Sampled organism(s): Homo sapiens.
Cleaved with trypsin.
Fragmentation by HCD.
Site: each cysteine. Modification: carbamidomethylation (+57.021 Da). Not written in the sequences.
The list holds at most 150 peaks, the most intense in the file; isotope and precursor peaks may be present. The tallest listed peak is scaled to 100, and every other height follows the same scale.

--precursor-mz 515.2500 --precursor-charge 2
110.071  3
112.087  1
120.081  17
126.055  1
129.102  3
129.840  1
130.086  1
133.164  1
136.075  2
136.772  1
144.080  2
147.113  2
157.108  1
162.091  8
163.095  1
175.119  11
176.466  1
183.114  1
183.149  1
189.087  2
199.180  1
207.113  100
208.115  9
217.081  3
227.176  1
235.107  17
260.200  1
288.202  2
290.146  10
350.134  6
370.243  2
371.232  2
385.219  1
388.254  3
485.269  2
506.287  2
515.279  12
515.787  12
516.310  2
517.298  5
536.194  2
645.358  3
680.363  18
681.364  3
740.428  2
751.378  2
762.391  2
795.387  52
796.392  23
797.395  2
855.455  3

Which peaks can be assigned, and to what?
207.113 → a2
795.387 → y6
796.392 → y6 isotope
680.363 → y5
235.107 → b2
120.081 → immonium F
208.115 → a2 isotope
350.134 → b3
517.298 → y4
129.102 → y1-H2O
681.364 → y5 isotope
388.254 → y3
147.113 → y1
136.075 → immonium Y
797.395 → y6 2nd isotope
370.243 → y3-H2O
371.232 → y3-NH3
130.086 → y1-NH3

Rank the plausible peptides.
SFDYEQLK (very likely, 90%)

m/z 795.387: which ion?
At m/z 795.387 the ion is y6, which denotes the last 6 residues (DYEQLK), charge 1+.

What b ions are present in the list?
b2 and b3.

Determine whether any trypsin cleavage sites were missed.
The peptide contains none.

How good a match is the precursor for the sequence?
The computed m/z is 515.2480; the error is therefore +3.9 ppm.